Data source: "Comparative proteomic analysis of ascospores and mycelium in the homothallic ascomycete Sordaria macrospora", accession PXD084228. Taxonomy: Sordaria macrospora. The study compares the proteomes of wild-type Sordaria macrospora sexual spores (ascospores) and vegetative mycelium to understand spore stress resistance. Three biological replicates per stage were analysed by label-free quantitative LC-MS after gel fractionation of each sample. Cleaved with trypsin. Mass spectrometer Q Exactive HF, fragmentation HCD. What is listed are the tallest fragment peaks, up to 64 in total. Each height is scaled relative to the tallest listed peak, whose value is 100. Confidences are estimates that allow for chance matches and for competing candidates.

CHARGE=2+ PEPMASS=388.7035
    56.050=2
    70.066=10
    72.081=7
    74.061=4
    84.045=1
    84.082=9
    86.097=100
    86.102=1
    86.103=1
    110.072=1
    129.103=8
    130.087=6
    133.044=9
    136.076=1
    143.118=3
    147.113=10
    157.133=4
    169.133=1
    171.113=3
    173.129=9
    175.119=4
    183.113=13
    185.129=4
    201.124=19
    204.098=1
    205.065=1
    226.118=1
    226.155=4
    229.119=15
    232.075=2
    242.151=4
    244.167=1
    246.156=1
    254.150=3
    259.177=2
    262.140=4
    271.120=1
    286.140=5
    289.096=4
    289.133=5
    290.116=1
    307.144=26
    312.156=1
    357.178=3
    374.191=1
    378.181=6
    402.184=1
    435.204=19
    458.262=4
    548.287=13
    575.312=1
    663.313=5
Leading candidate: LDLGAC(+57.02)K
Confidence: firm, 99%
Formula: C32H57N9O11S | Precursor mass error: +3.4 ppm | Matched intensity: 75% | Cleavages seen: 6 of 6 | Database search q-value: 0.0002 | Protein: Amidohydrolase 3 domain-containing protein (SMACR_01410, A0A8S8ZXU6) | Organism: Sordaria macrospora | Residues the ladder does not order: none
What each peak is:
* 84.082 = K-NH3 immonium
* 86.097 = L/I immonium
* 129.103 = y1-H2O+
* 130.087 = y1-NH3+
* 133.044 = C(cam) immonium
* 143.118 = int(LG-CO)
* 147.113 = y1+
* 171.113 = int(LG)
* 201.124 = a2+
* 229.119 = b2+
* 232.075 = int(AC(+57.02))
* 242.151 = int(LGA)
* 286.140 = int(DLG)
* 289.096 = int(GAC(+57.02))
* 289.133 = y2-H2O+
* 290.116 = y2-NH3+
* 307.144 = y2+
* 357.178 = int(DLGA)
* 378.181 = y3+
* 402.184 = int(LGAC(+57.02))
* 435.204 = y4+
* 548.287 = y5+
* 663.313 = y6+